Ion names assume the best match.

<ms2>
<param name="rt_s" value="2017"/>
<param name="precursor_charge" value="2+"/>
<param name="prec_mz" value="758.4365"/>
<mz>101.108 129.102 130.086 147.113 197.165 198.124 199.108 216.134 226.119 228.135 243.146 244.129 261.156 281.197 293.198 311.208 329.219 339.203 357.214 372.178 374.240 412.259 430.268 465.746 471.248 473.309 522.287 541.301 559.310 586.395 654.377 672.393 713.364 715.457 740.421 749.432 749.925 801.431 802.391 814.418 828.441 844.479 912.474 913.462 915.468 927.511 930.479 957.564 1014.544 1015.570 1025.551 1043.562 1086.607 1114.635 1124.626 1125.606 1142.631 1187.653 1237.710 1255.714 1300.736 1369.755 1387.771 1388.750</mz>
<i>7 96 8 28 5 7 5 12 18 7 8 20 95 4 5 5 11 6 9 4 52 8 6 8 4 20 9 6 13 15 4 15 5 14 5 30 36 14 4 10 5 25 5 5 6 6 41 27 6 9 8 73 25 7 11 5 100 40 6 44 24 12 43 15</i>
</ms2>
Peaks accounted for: y1 at 147.113, y2 at 261.156, y3 at 374.240, y4 at 473.309, y5 at 586.395, y7 at 844.479, y8 at 957.564, y9 at 1086.607, y10 at 1187.653, y11 at 1300.736, y12 at 1387.771, b2 at 216.134, b3 at 329.219, b4 at 430.268, b5 at 559.310, b6 at 672.393, b7 at 801.431, b8 at 930.479, b8^2+ at 465.746, b9 at 1043.562, b9^2+ at 522.287, b10 at 1142.631, b11 at 1255.714, b12 at 1369.755, y1-H2O at 129.102, y1-NH3 at 130.086, y2-H2O at 243.146, y2-NH3 at 244.129, y3-NH3 at 357.214, b2-H2O at 198.124, b2-NH3 at 199.108, b3-H2O at 311.208, b4-H2O at 412.259, b5-H2O at 541.301, b6-H2O at 654.377, b8-H2O at 912.474, b9-H2O at 1025.551, b10-H2O at 1124.626, b10-NH3 at 1125.606, b11-H2O at 1237.710, a1 at 101.108, a9 at 1015.570, a10 at 1114.635, parent-H2O^2+ at 749.432, parent-NH3^2+ at 749.925, int IN at 228.135, int ELE at 372.178, int EELV at 471.248
Proposed peptide: KSLTELEELVINK
Confidence in the match: 99%
Other possibilities: none
PTMs: none; Elemental formula: C67H118N16O23; Explained intensity: 90%; From protein: DNA-directed RNA polymerase subunit alpha (rpoA, F0RF18); Location: 302-314; Species: Cellulophaga lytica; Observed mass: 1514.858 Da; Order not fixed by the main ion series: none

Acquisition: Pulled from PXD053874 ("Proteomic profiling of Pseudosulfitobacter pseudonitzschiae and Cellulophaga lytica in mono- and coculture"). Species listed for the study: Cellulophaga lytica and Pseudosulfitobacter pseudonitzschiae. The sample: material: cells from agar colonies; medium: RMAR agar (1.2% agar). Proteins were digested with trypsin. Acquisition details: instrument Orbitrap Exploris 480, fragmentation HCD.